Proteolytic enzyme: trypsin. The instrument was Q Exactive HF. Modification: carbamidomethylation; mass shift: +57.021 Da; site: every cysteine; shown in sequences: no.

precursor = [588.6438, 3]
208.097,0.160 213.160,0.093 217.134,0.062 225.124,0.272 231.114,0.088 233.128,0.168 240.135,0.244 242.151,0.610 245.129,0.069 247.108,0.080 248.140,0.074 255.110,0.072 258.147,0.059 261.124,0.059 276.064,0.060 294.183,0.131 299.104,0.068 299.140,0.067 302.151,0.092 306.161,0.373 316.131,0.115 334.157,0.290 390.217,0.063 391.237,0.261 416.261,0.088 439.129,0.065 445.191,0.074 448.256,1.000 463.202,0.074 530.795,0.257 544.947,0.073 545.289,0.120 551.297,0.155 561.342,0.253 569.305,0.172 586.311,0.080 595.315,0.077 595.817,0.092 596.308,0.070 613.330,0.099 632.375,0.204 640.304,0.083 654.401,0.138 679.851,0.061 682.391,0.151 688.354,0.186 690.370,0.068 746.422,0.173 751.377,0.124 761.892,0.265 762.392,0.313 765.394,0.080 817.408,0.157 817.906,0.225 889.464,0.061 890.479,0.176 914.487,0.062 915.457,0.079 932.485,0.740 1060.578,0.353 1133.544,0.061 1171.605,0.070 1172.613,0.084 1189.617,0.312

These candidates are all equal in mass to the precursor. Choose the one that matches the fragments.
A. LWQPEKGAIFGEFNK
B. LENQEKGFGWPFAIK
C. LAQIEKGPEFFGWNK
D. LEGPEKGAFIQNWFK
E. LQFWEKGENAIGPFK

Selected: E, LQFWEKGENAIGPFK. The b and y ion matches total 0 for A, 0 for B, 0 for C, 1 for D and 15 for E.

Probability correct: 99%
Matched peaks: {"y4": 448.256, "y9": 932.485, "b2": 242.151, "int. FW-CO": 306.161, "y10": 1060.578, "y13 2+ iso1": 762.392, "y11": 1189.617, "int. FW": 334.157, "b2-NH3": 225.124, "y13 2+": 761.892, "y3": 391.237, "y10 2+": 530.795, "y5": 561.342, "int. EK-H2O": 240.135, "y14-NH3 2+ iso1": 817.906, "y6": 632.375, "y12 2+": 688.354, "y7": 746.422, "y14-NH3 2+": 817.408, "y2": 294.183, "int. WE": 316.131, "y11 2+ iso1": 595.817, "int. GPF": 302.151, "y11-NH3": 1172.613, "y11-H2O 2+": 586.311, "y9-NH3": 915.457, "y11 2+": 595.315, "int. FWE": 463.202, "int. FWE-H2O": 445.191, "y11-H2O": 1171.605, "int. PF": 245.129, "int. PF-CO": 217.134, "y9-H2O": 914.487, "y12-NH3 2+": 679.851, "b7": 889.464, "int. EK": 258.147}